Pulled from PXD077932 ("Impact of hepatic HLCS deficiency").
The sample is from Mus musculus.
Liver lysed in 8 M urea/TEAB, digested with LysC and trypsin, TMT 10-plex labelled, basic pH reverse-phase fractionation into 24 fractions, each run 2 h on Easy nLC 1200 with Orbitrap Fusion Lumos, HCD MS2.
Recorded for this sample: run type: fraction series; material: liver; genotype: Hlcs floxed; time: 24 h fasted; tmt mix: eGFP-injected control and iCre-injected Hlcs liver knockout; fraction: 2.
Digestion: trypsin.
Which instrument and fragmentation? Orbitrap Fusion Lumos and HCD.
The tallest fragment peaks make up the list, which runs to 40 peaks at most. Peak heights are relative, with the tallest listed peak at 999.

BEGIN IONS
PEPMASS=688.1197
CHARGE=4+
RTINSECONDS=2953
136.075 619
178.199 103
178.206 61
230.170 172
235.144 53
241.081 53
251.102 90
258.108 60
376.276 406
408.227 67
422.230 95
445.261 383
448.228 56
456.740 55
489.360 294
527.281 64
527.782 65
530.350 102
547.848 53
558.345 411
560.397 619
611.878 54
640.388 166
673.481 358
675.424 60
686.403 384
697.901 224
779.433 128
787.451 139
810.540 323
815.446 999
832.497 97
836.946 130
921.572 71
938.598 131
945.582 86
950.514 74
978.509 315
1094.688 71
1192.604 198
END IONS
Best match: (tmt)-SQIQEYVDYN(deam)GGAGVQHIALK(tmt) 0.99
Formula: C117[13C]8H195N29[15N]2O38
Calculated monoisotopic mass: 2748.4488 Da
Mass error: +0.3 ppm
Matched intensity: 87%
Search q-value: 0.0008
Protein: 4-hydroxyphenylpyruvate dioxygenase (Hpd, P49429)
Position in protein: 250-270
Protein's organism: Mus musculus
Matched peaks: b5 = 815.446; imm. Y = 136.075; y3 = 560.397; b3 = 558.345; y1 = 376.276; b4 = 686.403; b2 = 445.261; y4 = 673.481; y5 = 810.540; b6 = 978.509; y2 = 489.360; y12²⁺ = 697.901; b8 = 1192.604; tag ion = 230.170; y11²⁺ = 640.388; a5 = 787.451; y6 = 938.598; y14²⁺ = 836.946; y13²⁺ = 779.433; a3 = 530.350; a6 = 950.514; y8 = 1094.688; y6-NH3 = 921.572; QE internal = 258.108; y10²⁺ = 611.878; y8²⁺ = 547.848